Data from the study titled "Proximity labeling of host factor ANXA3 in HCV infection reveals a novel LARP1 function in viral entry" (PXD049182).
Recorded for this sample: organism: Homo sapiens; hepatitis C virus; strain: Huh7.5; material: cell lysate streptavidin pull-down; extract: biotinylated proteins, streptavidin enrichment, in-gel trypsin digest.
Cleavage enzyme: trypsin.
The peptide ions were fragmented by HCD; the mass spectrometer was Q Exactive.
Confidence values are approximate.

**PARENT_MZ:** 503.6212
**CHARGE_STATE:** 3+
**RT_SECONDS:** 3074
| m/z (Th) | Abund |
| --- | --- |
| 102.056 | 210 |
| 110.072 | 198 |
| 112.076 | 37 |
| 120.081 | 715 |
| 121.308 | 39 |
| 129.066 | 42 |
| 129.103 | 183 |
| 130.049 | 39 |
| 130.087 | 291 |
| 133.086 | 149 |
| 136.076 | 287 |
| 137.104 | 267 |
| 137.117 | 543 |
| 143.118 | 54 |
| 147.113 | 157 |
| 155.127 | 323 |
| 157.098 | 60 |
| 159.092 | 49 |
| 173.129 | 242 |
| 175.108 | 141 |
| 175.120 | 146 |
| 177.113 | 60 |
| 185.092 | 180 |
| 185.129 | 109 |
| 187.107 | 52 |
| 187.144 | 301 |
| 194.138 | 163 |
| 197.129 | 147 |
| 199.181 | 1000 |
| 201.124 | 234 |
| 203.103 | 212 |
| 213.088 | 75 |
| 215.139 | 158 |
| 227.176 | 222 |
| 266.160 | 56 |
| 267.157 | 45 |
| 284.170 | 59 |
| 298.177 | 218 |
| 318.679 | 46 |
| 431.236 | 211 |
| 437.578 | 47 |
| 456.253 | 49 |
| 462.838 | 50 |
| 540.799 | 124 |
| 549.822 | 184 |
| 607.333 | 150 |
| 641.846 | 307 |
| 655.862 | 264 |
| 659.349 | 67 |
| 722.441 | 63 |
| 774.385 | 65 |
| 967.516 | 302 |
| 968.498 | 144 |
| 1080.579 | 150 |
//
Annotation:
  102.056 imm E
  120.081 imm F
  137.117 y1-H2O
  155.127 y1
  199.181 a2
  227.176 b2
  266.160 y2-H2O
  284.170 y2
  431.236 y3
  540.799 y9 2+
  641.846 y11 2+
  659.349 y5
  774.385 y6
  967.516 y8
  1080.579 y9
Peptide call: LLTTIGK[+8.0142]DLDFEK[+8.0142] - very likely, 90%
Modifications: a heavy SILAC label on K7 and a heavy SILAC label on K13
Molecular formula: C56[13C]12H113N11[15N]4O22
Calculated mass: 1507.8469 Da
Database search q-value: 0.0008
Measured neutral mass: 1507.842 Da